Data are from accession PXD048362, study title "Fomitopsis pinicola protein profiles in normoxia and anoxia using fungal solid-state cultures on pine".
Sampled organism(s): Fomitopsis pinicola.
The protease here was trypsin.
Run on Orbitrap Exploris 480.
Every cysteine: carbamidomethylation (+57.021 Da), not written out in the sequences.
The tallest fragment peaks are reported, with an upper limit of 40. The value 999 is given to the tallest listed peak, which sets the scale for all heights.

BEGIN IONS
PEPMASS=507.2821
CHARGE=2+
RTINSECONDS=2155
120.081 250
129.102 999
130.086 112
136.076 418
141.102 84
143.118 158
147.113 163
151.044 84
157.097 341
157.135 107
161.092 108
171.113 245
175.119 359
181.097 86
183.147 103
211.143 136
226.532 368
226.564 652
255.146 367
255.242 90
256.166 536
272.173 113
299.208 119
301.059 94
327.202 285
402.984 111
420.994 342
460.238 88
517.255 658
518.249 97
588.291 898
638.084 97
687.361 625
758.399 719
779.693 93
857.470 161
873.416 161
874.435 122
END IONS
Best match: GVVAVAGGMPR 0.99
Chemical formula: C43H76N14O12S
Calculated monoisotopic mass: 1012.5488 Da
Error: +0.8 ppm
Explained intensity: 63%
Bonds covered: 8 of 10
From protein: ClpP/crotonase (FOMPIDRAFT_1142360, S8FQA6)
Position in protein: 130-140
Neutral mass: 1012.550 Da
Order taken from the database: G1-V2, G8-M9
Fragment assignments:
- 175.119: y_1
- 272.173: y_2
- 460.238: y_4
- 517.255: y_5
- 588.291: y_6
- 687.361: y_7
- 758.399: y_8
- 857.470: y_9
- 157.097: b_2
- 256.166: b_3
- 327.202: b_4
- 255.146: y_2-NH3
- 129.102: a_2
- 299.208: a_4
- 143.118: int VA-CO
- 171.113: int VA